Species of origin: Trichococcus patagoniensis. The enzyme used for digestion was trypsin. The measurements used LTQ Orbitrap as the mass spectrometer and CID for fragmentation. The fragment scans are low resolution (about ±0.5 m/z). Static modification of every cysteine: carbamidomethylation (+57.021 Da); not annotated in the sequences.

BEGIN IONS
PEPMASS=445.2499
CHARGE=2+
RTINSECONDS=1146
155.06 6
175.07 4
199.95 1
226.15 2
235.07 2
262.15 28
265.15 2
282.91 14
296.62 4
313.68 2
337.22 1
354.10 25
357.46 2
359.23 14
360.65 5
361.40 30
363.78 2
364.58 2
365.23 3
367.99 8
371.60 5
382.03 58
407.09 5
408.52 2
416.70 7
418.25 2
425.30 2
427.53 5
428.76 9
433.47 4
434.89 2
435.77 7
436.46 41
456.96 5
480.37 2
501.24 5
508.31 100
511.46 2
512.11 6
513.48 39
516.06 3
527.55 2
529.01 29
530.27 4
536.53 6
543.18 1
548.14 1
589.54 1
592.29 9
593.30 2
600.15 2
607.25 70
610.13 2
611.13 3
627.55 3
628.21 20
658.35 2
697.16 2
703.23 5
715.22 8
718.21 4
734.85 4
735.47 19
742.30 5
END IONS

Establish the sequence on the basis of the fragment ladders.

Neutral mass 888.485 Da (precursor m/z 445.2499, 2+).

Start at 19.018 (water plus a proton) and follow the y series from the C-terminus:
y1 175.07: +156.05 = R
y2 262.15: +87.08 = S
y3 361.40: +99.25 = V
y4 508.31: +146.91 = F
y5 607.25: +98.94 = V
y6 735.47: +128.22 = K/Q
From the last y ion up to MH+: 154.02 = maybe G + P; order not shown

The b ladder begins at 1.007 (a proton) and is read from the N-terminus:
b2 155.06: +154.05 = maybe G + P; order not shown
b3 282.91: +127.85 = K/Q
b4 382.03: +99.12 = V
b5 529.01: +146.98 = F
b6 628.21: +99.20 = V
b7 715.22: +87.01 = S
Gap from the last b ion to MH+ - H2O: 156.26 = R

That gives [gap 154.05](K/Q)VFVSR; these steps do not settle the rest.

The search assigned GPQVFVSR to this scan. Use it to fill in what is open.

154.05 = GP (calculated 154.074)
Calculated mass 888.482 Da; observed 888.485 Da.

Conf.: almost certain
Assigned peaks: 175.07 y1 | 262.15 y2 | 361.40 y3 | 508.31 y4 | 607.25 y5 | 735.47 y6 | 367.99 y6++ | 155.06 b2 | 282.91 b3 | 382.03 b4 | 529.01 b5 | 628.21 b6 | 715.22 b7 | 718.21 y6-NH3 | 359.23 y6-H2O++ | 365.23 b4-NH3 | 512.11 b5-NH3 | 611.13 b6-NH3 | 697.16 b7-H2O | 354.10 a4 | 436.46 parent-H2O++